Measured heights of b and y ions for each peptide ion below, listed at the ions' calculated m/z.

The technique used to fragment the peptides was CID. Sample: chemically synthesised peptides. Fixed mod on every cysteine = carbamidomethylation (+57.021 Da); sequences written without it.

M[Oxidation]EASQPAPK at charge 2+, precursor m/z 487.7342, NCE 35
147.113	3	y1
244.166	31	y2
277.085	36	b2
314.177	1	y6++
315.203	5	y3
348.122	39	b3
349.695	2	y7++
412.255	52	y4
414.217	3	y8++
435.154	12	b4
540.314	13	y5
563.213	22	b5
627.346	63	y6
660.266	1	b6
698.383	100	y7
731.303	19	b7
827.426	9	y8
828.356	4	b8

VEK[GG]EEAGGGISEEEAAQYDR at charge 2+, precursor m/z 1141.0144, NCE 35
453.209	21	y3
471.256	9	b3
581.268	24	y4
599.255	1	y10++
600.299	7	b4
652.305	33	y5
723.342	39	y6
729.341	13	b5
800.378	23	b6
850.884	1	b16++
852.385	29	y7
857.400	15	b7
914.421	12	b8
914.913	2	b17++
971.443	9	b9
981.427	36	y8
1026.959	67	y18++
1084.527	70	b10
1091.480	6	y19++
1110.470	23	y9
1171.559	10	b11
1197.502	100	y10
1300.602	13	b12
1310.586	15	y11
1367.607	32	y12
1424.629	41	y13
1429.644	13	b13
1481.650	98	y14
1552.687	53	y15
1558.687	17	b14
1629.724	20	b15
1681.730	29	y16
1700.761	18	b16
1810.773	22	y17
1828.820	16	b17
1991.883	7	b18

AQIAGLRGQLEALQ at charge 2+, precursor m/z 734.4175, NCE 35
260.160	2	y2
313.187	1	b3
331.198	10	y3
504.801	1	b10++
514.298	40	y9++
569.322	25	b11++
578.328	17	y11++
604.841	9	b12++
634.870	18	y12++
661.383	45	b13++
710.431	1	b7
1008.595	4	b10
1027.589	100	y9
1137.637	2	b11
1155.648	3	y11
1208.675	6	b12
1321.759	15	b13

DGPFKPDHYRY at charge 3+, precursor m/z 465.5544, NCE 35
173.056	7	b2
182.081	7	y1
319.656	100	y4++
338.182	13	y2
417.177	20	b4
425.696	53	y6++
447.709	47	b8++
489.743	53	y7++
501.246	80	y3
545.272	13	b5
563.277	60	y8++
607.291	33	b10++
611.804	73	y9++
638.305	20	y4
640.315	7	y10++
642.325	13	b6
757.352	20	b7
850.384	33	y6

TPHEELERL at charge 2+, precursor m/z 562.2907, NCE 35
463.241	100	y7++
496.743	2	b8++
511.767	2	y8++
659.372	2	y5
788.415	3	y6

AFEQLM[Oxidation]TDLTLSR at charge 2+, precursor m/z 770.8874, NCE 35
219.113	2	b2
262.151	22	y2
348.155	6	b3
352.701	4	y6++
375.235	28	y3
476.283	83	y4
533.284	4	y9++
589.367	54	y5
597.313	21	y10++
661.835	39	y11++
704.394	34	y6
735.369	9	y12++
736.333	32	b6
805.441	68	y7
837.381	12	b7
952.477	100	y8
1065.561	83	y9
1166.540	20	b10
1193.620	20	y10
1279.624	18	b11
1322.662	6	y11
1366.656	6	b12

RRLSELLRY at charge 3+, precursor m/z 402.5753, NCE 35
182.081	17	y1
321.688	100	b5++
338.182	33	y2
378.230	33	b6++
434.772	50	b7++
451.266	67	y3
512.822	33	b8++
513.326	17	b4
564.350	67	y4

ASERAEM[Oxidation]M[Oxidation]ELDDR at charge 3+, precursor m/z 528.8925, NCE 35
159.076	6	b2
175.119	11	y1
258.132	1	b5++
259.632	5	y4++
288.119	3	b3
290.146	57	y2
322.654	1	b6++
396.171	35	b7++
397.671	27	y6++
405.173	71	y3
444.220	11	b4
469.689	36	b8++
471.189	47	y7++
515.257	19	b5
518.257	100	y4
534.210	16	b9++
571.229	7	y9++
590.752	48	b10++
644.300	30	b6
647.299	43	y5
648.266	59	b11++
649.279	41	y10++
705.779	9	b12++
713.800	61	y11++
757.317	38	y12++
791.335	25	b7
794.335	26	y6
938.371	3	b8
941.370	2	y7
1067.413	6	b9

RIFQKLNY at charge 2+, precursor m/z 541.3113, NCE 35
182.081	9	y1
270.192	7	b2
296.124	20	y2
393.753	15	b6++
409.208	6	y3
417.261	17	b3
450.774	100	b7++
545.319	28	b4
665.362	3	y5
673.414	43	b5
786.498	63	b6
812.430	3	y6
900.541	5	b7
925.514	1	y7

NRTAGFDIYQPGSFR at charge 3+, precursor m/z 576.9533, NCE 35
282.150	23	y5++
322.187	3	y2
346.180	4	y6++
381.680	3	b7++
409.219	2	y3
427.711	13	y7++
438.222	22	b8++
443.236	1	b4
466.241	6	y4
484.253	5	y8++
519.754	22	b9++
541.767	3	y9++
563.294	100	y5
583.783	3	b10++
632.309	3	b11++
647.326	6	b6
660.820	4	b12++
691.352	25	y6
704.336	3	b13++
762.353	13	b7
777.870	1	b14++
854.416	19	y7
875.437	32	b8
1038.500	5	b9
1166.559	10	b10

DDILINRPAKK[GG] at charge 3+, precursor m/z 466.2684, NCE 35
231.061	10	b2
344.145	24	b3
357.224	2	y5++
389.251	12	y2
414.246	36	y6++
420.732	18	b7++
457.229	19	b4
460.288	3	y3
470.788	5	y7++
527.330	100	y8++
557.341	17	y4
570.313	7	b5
583.872	78	y9++

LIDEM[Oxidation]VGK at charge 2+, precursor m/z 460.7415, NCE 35
204.134	2	y2
227.175	18	b2
303.203	1	y3
342.202	3	b3
347.657	1	y6++
404.199	1	y7++
450.238	1	y4
579.281	4	y5
694.308	100	y6
717.349	3	b6
774.370	1	b7
807.392	5	y7